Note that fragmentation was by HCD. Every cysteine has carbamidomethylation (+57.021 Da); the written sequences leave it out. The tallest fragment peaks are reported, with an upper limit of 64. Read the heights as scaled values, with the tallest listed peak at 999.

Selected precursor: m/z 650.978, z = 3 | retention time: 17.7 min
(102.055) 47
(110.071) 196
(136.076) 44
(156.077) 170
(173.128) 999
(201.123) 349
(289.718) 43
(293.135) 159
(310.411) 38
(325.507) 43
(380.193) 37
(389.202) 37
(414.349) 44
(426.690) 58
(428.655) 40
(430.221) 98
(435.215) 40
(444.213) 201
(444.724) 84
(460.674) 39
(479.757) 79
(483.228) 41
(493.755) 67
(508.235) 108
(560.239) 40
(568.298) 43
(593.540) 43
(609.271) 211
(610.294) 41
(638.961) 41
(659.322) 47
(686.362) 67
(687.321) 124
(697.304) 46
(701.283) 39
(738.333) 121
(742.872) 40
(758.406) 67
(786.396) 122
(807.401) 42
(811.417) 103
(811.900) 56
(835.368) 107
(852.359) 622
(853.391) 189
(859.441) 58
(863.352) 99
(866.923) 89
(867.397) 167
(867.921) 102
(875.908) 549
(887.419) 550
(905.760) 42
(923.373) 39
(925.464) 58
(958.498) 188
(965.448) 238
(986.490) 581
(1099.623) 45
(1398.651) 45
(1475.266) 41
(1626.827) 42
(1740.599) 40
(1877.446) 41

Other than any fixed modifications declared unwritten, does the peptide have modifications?
No, nothing to report.

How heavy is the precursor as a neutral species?
Neutral mass: 1949.912 Da; formula: (m/z − 1.00728) × 3.

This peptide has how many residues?
A total of 17 residues.

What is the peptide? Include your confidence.
TVETRDGQVINETSQHH
Confidence: 0.99

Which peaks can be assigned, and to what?
- 156.077: y1 +H
- 293.135: y2 +H
- 508.235: y4 +SQ
- 609.271: y5 +T
- 852.359: y7 +NE
- 426.690: y7^2
- 965.448: y8 +I
- 483.228: y8^2
- 875.908: y15^2
- 201.123: b2 +TV
- 380.193: b7^2
- 887.419: b8 +Q
- 444.213: b8^2
- 986.490: b9 +V
- 493.755: b9^2
- 867.397: y15-17^2
- 435.215: b8-18^2
- 173.128: a2
- 958.498: a9
- 102.055: imm(E)
- 110.071: imm(H)

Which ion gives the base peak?
m/z 173.128 is due to a2, that is, the first 2 residues (TV), charge 1+, minus CO.

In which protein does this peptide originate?
Vimentin (VIM, P08670), residues 446 to 462.

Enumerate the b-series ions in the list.
b2, b7, b8 and b9.

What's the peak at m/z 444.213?
You are looking at b8^2 at m/z 444.213, which corresponds to the first 8 residues (TVETRDGQ), charge 2+.